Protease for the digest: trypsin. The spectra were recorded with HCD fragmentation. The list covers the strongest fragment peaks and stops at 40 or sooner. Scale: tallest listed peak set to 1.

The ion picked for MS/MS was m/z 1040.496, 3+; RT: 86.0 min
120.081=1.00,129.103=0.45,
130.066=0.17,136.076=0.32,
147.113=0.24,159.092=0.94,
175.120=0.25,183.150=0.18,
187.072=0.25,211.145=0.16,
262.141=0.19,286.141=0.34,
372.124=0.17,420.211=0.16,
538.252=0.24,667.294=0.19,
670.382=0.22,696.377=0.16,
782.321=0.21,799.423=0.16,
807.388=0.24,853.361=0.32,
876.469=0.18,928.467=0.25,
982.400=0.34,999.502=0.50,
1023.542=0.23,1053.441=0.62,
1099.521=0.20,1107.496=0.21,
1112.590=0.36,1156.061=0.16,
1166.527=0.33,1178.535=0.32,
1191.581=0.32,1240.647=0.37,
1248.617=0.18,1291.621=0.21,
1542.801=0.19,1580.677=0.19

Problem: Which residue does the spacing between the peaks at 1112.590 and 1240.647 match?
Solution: The interval measures 128.057 and matches glutamine (Q), residue mass 128.059.

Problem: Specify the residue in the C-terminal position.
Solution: K (lysine).

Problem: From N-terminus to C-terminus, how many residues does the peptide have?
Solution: Peptide length = 27 residues.

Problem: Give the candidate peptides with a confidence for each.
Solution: {"KIEDAIEEAIQWLDGNQLAEADEFEDK": "99%"}

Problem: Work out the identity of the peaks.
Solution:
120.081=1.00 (immonium F),129.103=0.45 (y(1)-H2O),
130.066=0.17 (?),136.076=0.32 (?),
147.113=0.24 (y(1)),159.092=0.94 (immonium W),
175.120=0.25 (?),183.150=0.18 (?),
187.072=0.25 (DA internal),211.145=0.16 (?),
262.141=0.19 (y(2)),286.141=0.34 (LDG internal),
372.124=0.17 (?),420.211=0.16 (?),
538.252=0.24 (y(4)),667.294=0.19 (y(5)),
670.382=0.22 (b(6)),696.377=0.16 (?),
782.321=0.21 (y(6)),799.423=0.16 (b(7)),
807.388=0.24 (?),853.361=0.32 (y(7)),
876.469=0.18 (?),928.467=0.25 (b(8)),
982.400=0.34 (y(8)),999.502=0.50 (b(9)),
1023.542=0.23 (?),1053.441=0.62 (y(9)),
1099.521=0.20 (?),1107.496=0.21 (?),
1112.590=0.36 (b(10)),1156.061=0.16 (?),
1166.527=0.33 (y(10)),1178.535=0.32 (?),
1191.581=0.32 (?),1240.647=0.37 (b(11)),
1248.617=0.18 (?),1291.621=0.21 (b(23)++),
1542.801=0.19 (?),1580.677=0.19 (y(14))

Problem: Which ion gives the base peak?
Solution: The ion immonium F gives the peak at m/z 120.081; it corresponds to the immonium ion of phenylalanine.

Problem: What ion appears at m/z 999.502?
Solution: The peak at m/z 999.502 is the ion b(9), which here means the first 9 residues (KIEDAIEEA), charge 1+.